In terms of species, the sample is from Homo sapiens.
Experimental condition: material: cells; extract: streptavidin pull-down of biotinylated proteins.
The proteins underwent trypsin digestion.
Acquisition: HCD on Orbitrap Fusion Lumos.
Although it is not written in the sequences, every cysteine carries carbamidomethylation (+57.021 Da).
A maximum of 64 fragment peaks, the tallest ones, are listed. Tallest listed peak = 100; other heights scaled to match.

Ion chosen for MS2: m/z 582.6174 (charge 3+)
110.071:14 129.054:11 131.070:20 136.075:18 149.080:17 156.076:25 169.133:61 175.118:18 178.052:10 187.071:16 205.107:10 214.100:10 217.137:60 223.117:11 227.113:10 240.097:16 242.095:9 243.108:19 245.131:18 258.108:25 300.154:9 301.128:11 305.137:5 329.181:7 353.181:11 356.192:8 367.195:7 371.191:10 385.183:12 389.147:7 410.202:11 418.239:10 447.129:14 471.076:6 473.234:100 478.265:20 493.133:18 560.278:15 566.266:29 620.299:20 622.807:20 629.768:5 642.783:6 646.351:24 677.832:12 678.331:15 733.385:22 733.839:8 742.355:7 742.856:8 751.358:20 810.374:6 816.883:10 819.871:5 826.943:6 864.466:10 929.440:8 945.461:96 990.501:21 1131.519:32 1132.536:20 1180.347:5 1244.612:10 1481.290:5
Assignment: LMEQLGEPDLSDKDR
Reliability: 99%
Could also be: -
Mods: none; Chemical formula: C72H120N20O28S; Calculated mass: 1744.8302 Da; Matched intensity: 55%; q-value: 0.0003; Protein match: Acetyl-CoA carboxylase 2 (ACACB, O00763); Position in protein: 2258-2272; Residues whose order the peaks leave open: E3-Q4, G6-E7, P8-D9, S11-D12, K13-D14
Peak identities: 473.234 [y8(2+)], 945.461 [y8], 217.137 [a2], 1131.519 [y10], 566.266 [y10(2+)], 258.108 [internal-EQ], 733.385 [y6], 620.299 [y5], 622.807 [y11(2+)], 751.358 [y13(2+)], 175.118 [y1], 245.131 [b2], 240.097 [internal-EQ-H2O], 187.071 [internal-GE], 678.331 [y12-H2O(2+) M+1], 677.832 [y12-H2O(2+)], 353.181 [internal-EQL-H2O], 371.191 [internal-EQL], 418.239 [y3], 1244.612 [y11], 816.883 [y14(2+)], 300.154 [internal-LGE], 742.856 [y13-H2O(2+) M+1], 742.355 [y13-H2O(2+)], 367.195 [y6(2+)], 389.147 [internal-MEQ]